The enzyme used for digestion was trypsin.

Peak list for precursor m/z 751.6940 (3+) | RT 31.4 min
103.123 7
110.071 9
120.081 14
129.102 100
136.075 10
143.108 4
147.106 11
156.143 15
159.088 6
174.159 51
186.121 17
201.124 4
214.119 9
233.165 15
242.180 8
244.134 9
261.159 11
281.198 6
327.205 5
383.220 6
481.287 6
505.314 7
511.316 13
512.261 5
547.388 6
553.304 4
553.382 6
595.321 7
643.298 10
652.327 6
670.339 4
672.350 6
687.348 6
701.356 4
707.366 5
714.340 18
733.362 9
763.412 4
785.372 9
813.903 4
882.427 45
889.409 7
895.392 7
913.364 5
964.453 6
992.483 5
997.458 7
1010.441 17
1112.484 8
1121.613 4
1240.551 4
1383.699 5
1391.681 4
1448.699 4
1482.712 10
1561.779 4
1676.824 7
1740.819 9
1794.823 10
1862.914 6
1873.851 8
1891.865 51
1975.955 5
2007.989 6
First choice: IFTPPLNETQDDPAAMEHAR
Assignment confidence: 99%
Competing matches: nothing close
Modifications: none
Calculated mass: 2252.0532 Da
Mass error: +3.1 ppm
Bond coverage: 12 of 19
Precursor neutral mass: 2252.060 Da
Labelled peaks: 1891.865 y17, 882.427 y8, 714.340 y6, 233.165 a2, 120.081 imm F, 261.159 b2, 1794.823 y16, 643.298 y5, 110.071 imm H, 785.372 y7, 1873.851 y17-H2O, 1112.484 y10, 997.458 y9, 889.409 y16-NH3++, 383.220 y3, 512.261 y4, 1240.551 y11